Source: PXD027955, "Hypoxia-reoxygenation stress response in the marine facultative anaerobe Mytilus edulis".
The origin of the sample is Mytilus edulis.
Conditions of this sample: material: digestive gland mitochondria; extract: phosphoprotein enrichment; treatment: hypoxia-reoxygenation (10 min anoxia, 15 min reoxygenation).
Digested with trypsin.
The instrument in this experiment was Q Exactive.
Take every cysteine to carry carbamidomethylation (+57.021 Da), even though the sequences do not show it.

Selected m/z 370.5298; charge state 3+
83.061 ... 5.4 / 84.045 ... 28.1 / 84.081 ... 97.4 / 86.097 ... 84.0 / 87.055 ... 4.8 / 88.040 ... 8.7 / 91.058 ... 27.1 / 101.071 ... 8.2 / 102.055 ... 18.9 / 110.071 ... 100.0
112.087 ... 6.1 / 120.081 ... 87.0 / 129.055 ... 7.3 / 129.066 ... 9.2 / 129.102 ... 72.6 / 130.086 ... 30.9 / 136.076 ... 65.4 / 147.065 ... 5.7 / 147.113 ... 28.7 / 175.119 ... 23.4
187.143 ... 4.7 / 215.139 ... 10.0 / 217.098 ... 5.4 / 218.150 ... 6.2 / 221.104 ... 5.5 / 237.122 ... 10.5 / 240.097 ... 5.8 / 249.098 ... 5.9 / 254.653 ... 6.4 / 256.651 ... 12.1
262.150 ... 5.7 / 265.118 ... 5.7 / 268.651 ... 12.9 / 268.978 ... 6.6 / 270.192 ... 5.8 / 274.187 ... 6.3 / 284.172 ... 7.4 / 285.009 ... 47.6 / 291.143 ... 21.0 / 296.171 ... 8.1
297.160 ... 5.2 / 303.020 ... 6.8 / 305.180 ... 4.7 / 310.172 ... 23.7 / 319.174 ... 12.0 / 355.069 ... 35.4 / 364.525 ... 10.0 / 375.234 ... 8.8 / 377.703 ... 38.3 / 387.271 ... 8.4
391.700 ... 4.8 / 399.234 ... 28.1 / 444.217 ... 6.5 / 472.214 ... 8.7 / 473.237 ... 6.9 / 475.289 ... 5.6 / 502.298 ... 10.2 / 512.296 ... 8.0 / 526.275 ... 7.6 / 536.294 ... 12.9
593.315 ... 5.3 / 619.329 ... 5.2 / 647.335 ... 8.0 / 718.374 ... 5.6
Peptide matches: {"RIEHTYYK": 0.99}
Mods: none
Monoisotopic mass: 1108.5665 Da
Precursor error: +0.9 ppm
Explained intensity: 56%
Neutral mass: 1108.568 Da
Order not fixed by the main ion series: R1-I2
Fragment annotation: 110.07 is Imm-H, 84.08 is Imm-K-NH3, 86.10 is Imm-L/I, 129.10 is y1-H2O+, 136.08 is Imm-Y, 130.09 is y1-NH3+, 147.11 is y1+, 84.05 is Imm-E-H2O, 399.23 is b3+, 310.17 is y2+, 102.06 is Imm-E, 268.65 is b4++, 536.29 is b4+, 319.17 is b5++, 237.12 is y3++, 364.53 is precursor-H2O+++, 473.24 is y3+, 112.09 is Imm-R-NH3, 270.19 is b2+, 619.33 is b5-H2O+, 391.70 is b6-H2O++